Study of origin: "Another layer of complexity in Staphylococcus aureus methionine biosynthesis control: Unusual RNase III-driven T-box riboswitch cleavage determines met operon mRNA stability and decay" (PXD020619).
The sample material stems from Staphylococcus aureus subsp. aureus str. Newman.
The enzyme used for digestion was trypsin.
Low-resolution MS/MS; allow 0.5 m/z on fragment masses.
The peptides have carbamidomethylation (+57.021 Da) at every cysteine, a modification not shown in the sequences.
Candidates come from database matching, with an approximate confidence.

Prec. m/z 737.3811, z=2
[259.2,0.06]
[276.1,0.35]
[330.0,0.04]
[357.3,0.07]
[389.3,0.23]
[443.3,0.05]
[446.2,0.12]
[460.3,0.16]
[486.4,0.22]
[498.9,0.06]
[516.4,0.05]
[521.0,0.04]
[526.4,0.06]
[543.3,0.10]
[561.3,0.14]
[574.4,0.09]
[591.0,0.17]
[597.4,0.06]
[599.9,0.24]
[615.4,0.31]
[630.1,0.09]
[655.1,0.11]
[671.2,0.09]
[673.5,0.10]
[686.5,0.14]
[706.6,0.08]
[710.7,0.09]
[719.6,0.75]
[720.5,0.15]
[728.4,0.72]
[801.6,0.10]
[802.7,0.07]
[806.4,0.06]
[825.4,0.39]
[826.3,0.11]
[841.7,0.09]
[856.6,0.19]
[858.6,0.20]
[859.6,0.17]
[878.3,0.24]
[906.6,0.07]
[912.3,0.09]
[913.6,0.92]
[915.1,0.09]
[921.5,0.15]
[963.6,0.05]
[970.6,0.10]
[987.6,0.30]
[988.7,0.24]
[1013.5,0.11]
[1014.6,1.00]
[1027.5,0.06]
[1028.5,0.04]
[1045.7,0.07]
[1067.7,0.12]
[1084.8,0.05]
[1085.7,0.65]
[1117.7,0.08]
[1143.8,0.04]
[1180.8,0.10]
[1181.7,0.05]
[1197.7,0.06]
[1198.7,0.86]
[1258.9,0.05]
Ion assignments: 259.2 -> b2-NH3, 276.1 -> b2, 357.3 -> y3, 389.3 -> b3, 443.3 -> b4-NH3, 460.3 -> b4, 486.4 -> y4, 498.9 -> y9-H2O++, 543.3 -> y10++ or b5-H2O, 561.3 -> b5, 591.0 -> y11-H2O++, 597.4 -> y5-H2O, 599.9 -> y11++, 615.4 -> y5, 655.1 -> y12-H2O++, 856.6 -> y7, 859.6 -> b8, 913.6 -> y8, 970.6 -> b9-H2O, 1014.6 -> y9, 1067.7 -> y10-H2O, 1085.7 -> y10, 1117.7 -> b10, 1180.8 -> y11-H2O, 1198.7 -> y11
Peptide call: FQLATGQLEETAR(+10.01) 99%
PTMs: a heavy SILAC label on R13
Chemical formula: C57[13C]6H102N14[15N]4O22
Monoisotopic mass: 1472.7499 Da
Precursor error: -1.5 ppm
Share of listed intensity explained: 55%
Protein: Large ribosomal subunit protein uL29 (rpmC, P66172)
Position in protein: 30-42
Neutral mass: 1472.748 Da
Residues whose order the peaks leave open: F1-Q2, Q7-L8, T11-R13